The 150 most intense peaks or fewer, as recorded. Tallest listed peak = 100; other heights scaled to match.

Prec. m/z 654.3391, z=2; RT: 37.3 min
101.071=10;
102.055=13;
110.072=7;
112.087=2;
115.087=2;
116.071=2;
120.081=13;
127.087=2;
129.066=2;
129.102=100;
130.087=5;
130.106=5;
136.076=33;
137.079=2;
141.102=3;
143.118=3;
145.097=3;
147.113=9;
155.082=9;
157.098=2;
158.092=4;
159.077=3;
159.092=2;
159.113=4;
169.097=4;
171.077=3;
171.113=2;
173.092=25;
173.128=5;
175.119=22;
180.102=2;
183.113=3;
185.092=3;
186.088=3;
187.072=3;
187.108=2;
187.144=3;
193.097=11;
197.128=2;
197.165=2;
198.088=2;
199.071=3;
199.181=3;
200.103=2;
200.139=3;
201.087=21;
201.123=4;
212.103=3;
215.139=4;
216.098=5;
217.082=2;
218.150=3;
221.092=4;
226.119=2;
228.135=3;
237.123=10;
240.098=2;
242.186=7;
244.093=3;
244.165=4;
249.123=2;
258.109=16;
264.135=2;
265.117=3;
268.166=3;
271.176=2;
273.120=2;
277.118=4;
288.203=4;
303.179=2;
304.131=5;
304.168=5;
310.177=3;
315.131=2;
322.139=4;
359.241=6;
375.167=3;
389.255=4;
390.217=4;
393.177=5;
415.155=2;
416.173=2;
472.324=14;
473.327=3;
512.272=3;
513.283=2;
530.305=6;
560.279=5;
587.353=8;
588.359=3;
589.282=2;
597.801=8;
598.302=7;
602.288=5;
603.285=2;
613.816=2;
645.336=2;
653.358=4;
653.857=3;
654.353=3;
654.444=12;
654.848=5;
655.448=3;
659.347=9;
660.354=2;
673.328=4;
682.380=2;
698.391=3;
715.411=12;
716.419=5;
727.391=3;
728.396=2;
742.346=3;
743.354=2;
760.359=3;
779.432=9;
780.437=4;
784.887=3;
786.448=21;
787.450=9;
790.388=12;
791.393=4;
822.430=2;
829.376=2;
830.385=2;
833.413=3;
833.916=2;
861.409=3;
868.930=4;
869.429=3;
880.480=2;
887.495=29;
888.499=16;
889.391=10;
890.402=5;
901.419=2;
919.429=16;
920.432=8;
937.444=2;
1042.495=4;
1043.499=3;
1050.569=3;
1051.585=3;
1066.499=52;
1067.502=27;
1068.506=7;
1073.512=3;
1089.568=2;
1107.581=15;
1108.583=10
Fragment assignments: 175.119 -> y1 +R, 288.203 -> y2 +L, 359.241 -> y3 +A, 472.324 -> y4 +I, 587.353 -> y5 +D, 715.411 -> y6 +Q, 786.448 -> y7 +A, 887.495 -> y8 +T, 1107.581 -> y10 +GY, 201.087 -> b2 +AE, 258.109 -> b3 +G, 158.092 -> y1-NH3, 271.176 -> y2-NH3, 1089.568 -> y10-H2O, 240.098 -> b3-H2O, 173.092 -> a2, 304.131 -> internal GYT-H2O, 315.131 -> internal AQD, 322.139 -> internal GYT, 393.177 -> internal GYTA, 101.071 -> immonium Q, 102.055 -> immonium E, 112.087 -> immonium R-NH3, 136.076 -> immonium Y, 137.079 -> immonium Y M+1, 473.327 -> y4 M+1, 588.359 -> y5 M+1, 716.419 -> y6 M+1, 787.450 -> y7 M+1, 888.499 -> y8 M+1, 1108.583 -> y10 M+1
Shortlist:
1. AEGYTAQDIALR | highly likely
Modifications: none
Elemental formula: C56H90N16O20
Calculated mass: 1306.6517 Da
Precursor error: +9.1 ppm
Backbone bonds with an ion: 10 of 11
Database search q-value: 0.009
From protein: Putative rRNA methyltransferase (dSpb1, Q9VXK5)
Location: 241-252
Species: Drosophila melanogaster
Order not shown by the fragments: A1-E2
Another precursor seems to contribute: IKFEMEQNLR (2+, m/z 654.34): 242.186 -> b2, 389.255 -> b3, 530.305 -> y4, 659.347 -> y5, 790.388 -> y6, 919.429 -> y7, 1066.499 -> y8

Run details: Organism(s): Drosophila melanogaster. Experimental condition: strain: w1118; material: ovary; genotype: wild type (control); time: 3-5 days old; treatment: Nxf3 immunoprecipitation; extract: anti-Nxf3 immunoprecipitate, on-bead trypsin digest. Digestion enzyme: trypsin. The mass spectrometer used was Q Exactive HF, with HCD as the fragmentation method.